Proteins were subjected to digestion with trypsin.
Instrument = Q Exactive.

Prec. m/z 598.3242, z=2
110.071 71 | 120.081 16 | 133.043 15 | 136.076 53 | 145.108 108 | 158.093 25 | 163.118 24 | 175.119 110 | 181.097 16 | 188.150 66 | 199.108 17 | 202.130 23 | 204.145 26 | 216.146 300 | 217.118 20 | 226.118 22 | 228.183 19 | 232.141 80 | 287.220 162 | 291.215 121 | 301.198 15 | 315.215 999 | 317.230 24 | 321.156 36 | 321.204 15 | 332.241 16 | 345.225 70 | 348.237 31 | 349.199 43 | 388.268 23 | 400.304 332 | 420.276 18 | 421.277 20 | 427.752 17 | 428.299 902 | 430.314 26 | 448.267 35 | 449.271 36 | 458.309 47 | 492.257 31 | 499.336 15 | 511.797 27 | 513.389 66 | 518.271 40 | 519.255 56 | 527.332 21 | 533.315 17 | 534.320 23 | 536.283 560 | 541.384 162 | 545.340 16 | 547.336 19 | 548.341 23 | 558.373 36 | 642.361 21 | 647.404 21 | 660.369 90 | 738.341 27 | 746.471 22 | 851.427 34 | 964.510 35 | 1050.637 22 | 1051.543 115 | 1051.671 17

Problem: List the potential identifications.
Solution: (+144.10)-SLLSDPTYR
Probability correct: 99%

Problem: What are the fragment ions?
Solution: {"136.08": "Y immonium", "145.11": "tag ion", "158.09": "y_1-NH3", "175.12": "y_1", "204.15": "a_1", "232.14": "b_1", "317.23": "a_2", "321.16": "y_2-NH3", "345.23": "b_2", "430.31": "a_3", "458.31": "b_3", "518.27": "y_4-H2O", "519.26": "y_4-NH3", "527.33": "b_4-H2O", "536.28": "y_4", "545.34": "b_4", "642.36": "b_5-H2O", "660.37": "b_5", "738.34": "y_6", "851.43": "y_7", "964.51": "y_8"}

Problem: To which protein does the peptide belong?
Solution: Stress-induced-phosphoprotein 1 (Stip1, Q60864), residues 145 to 153.

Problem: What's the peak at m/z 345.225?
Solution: The signal at m/z 345.225 is annotated b_2: the first 2 residues (SL), charge 1+.

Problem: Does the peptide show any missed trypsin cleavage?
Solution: Missed sites: 0.